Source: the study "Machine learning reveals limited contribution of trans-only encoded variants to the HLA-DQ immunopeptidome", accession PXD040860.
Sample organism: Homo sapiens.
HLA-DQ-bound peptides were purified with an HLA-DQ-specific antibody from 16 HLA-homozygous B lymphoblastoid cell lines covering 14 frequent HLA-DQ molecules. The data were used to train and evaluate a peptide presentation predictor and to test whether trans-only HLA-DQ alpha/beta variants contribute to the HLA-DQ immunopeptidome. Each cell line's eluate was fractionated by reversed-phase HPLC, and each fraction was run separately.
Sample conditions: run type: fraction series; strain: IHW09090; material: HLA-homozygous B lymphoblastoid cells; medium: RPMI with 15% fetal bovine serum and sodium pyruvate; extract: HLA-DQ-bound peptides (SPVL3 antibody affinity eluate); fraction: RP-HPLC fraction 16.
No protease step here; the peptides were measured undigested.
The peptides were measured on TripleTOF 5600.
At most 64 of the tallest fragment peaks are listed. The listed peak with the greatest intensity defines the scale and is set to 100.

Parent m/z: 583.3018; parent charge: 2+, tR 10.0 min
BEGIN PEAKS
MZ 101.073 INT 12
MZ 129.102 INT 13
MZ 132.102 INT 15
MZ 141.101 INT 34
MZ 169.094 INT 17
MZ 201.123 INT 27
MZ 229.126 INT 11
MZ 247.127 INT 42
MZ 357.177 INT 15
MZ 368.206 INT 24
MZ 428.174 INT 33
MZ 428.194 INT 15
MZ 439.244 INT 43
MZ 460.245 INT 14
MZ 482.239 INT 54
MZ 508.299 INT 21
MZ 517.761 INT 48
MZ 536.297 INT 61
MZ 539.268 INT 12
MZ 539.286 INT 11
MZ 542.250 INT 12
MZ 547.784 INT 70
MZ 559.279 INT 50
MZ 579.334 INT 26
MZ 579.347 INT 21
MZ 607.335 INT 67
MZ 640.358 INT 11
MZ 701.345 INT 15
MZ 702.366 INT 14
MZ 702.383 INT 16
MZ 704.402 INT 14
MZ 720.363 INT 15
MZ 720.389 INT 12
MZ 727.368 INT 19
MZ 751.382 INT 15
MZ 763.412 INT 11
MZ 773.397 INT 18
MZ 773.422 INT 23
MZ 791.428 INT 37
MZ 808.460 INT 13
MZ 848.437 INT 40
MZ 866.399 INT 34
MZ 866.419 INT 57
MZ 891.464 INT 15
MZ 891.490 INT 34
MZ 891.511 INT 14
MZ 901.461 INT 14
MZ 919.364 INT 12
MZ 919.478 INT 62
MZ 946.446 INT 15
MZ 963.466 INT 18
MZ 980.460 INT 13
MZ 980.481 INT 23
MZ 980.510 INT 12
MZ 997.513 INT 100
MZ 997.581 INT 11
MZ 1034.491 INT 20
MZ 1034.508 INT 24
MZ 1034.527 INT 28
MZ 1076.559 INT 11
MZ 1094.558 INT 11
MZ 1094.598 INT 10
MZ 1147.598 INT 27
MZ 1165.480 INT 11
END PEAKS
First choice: APGGRPAPSQDL - 99%
Modifications: none
Calculated mass: 1164.5887 Da
Mass error: +0.3 ppm
Species: Homo sapiens
Measured neutral mass: 1164.589 Da
Matched peaks: 132.10 is y1 | 247.13 is y2 | 559.28 is y5 | 727.37 is y7 | 997.51 is y10 | 1094.56 is y11 | 547.78 is y11++ | 169.09 is b2 | 439.24 is b5 | 536.30 is b6 | 607.34 is b7 | 704.40 is b8 | 791.43 is b9 | 919.48 is b10 | 460.25 is b10++ | 1034.51 is b11 | 517.76 is b11++ | 357.18 is y3-H2O | 542.25 is y5-NH3 | 980.48 is y10-NH3 | 1076.56 is y11-H2O | 539.27 is y11-NH3++ | 773.40 is b9-H2O | 901.46 is b10-H2O | 141.10 is a2 | 508.30 is a6 | 891.49 is a10 | 368.21 is internal PGGR | 101.07 is Q immonium